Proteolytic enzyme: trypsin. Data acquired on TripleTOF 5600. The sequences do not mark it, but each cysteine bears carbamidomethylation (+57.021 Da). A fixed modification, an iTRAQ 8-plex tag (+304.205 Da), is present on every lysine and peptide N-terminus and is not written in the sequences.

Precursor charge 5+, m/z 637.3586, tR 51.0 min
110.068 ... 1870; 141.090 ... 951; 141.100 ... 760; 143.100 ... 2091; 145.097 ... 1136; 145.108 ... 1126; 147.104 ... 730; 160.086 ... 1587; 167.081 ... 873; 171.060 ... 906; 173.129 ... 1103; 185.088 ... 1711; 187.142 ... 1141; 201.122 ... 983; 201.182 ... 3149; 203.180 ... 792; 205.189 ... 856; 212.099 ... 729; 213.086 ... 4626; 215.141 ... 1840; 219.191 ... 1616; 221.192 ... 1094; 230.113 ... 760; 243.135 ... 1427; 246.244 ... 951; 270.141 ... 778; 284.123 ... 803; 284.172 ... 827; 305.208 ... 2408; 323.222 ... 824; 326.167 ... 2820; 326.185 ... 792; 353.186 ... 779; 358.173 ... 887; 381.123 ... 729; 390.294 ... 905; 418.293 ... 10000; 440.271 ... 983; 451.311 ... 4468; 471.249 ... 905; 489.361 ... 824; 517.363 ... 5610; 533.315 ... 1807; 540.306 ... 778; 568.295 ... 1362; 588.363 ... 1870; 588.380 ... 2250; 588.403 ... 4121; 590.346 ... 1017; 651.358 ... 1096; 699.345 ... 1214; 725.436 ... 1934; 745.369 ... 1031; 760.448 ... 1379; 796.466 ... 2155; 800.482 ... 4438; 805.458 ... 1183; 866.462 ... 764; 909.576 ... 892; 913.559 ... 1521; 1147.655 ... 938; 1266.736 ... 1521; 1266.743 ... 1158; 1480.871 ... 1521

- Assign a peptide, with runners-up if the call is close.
  LVAPDLLEMSSLETITQQLAHHK, secure, 99%

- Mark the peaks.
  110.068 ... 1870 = ?; 141.090 ... 951 = ?; 141.100 ... 760 = ?; 143.100 ... 2091 = ?; 145.097 ... 1136 = ?; 145.108 ... 1126 = ?; 147.104 ... 730 = ?; 160.086 ... 1587 = ?; 167.081 ... 873 = ?; 171.060 ... 906 = ?; 173.129 ... 1103 = internal-SL-CO; 185.088 ... 1711 = ?; 187.142 ... 1141 = ?; 201.122 ... 983 = internal-SL; 201.182 ... 3149 = ?; 203.180 ... 792 = ?; 205.189 ... 856 = ?; 212.099 ... 729 = ?; 213.086 ... 4626 = internal-PD; 215.141 ... 1840 = internal-TI; 219.191 ... 1616 = ?; 221.192 ... 1094 = ?; 230.113 ... 760 = internal-TQ; 243.135 ... 1427 = internal-LE; 246.244 ... 951 = ?; 270.141 ... 778 = ?; 284.123 ... 803 = internal-APD; 284.172 ... 827 = ?; 305.208 ... 2408 = ?; 323.222 ... 824 = ?; 326.167 ... 2820 = ?; 326.185 ... 792 = ?; 353.186 ... 779 = ?; 358.173 ... 887 = internal-TQQ; 381.123 ... 729 = ?; 390.294 ... 905 = a1; 418.293 ... 10000 = b1; 440.271 ... 983 = ?; 451.311 ... 4468 = y1; 471.249 ... 905 = internal-DLLE; 489.361 ... 824 = a2; 517.363 ... 5610 = b2; 533.315 ... 1807 = ?; 540.306 ... 778 = ?; 568.295 ... 1362 = internal-PDLLE; 588.363 ... 1870 = ?; 588.380 ... 2250 = y2; 588.403 ... 4121 = b3; 590.346 ... 1017 = ?; 651.358 ... 1096 = ?; 699.345 ... 1214 = ?; 725.436 ... 1934 = y3; 745.369 ... 1031 = ?; 760.448 ... 1379 = ?; 796.466 ... 2155 = y4; 800.482 ... 4438 = b5; 805.458 ... 1183 = y11 2+; 866.462 ... 764 = ?; 909.576 ... 892 = ?; 913.559 ... 1521 = b6; 1147.655 ... 938 = ?; 1266.736 ... 1521 = y8; 1266.743 ... 1158 = ?; 1480.871 ... 1521 = y10

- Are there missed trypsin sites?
  None.

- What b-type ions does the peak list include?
  b1, b2, b3, b5 and b6.

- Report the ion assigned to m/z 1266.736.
  At m/z 1266.736: y8, corresponding to the last 8 residues (TQQLAHHK), charge 1+.

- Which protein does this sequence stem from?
  Nesprin-1 (Syne1, Q6ZWR6), residues 3943 to 3965.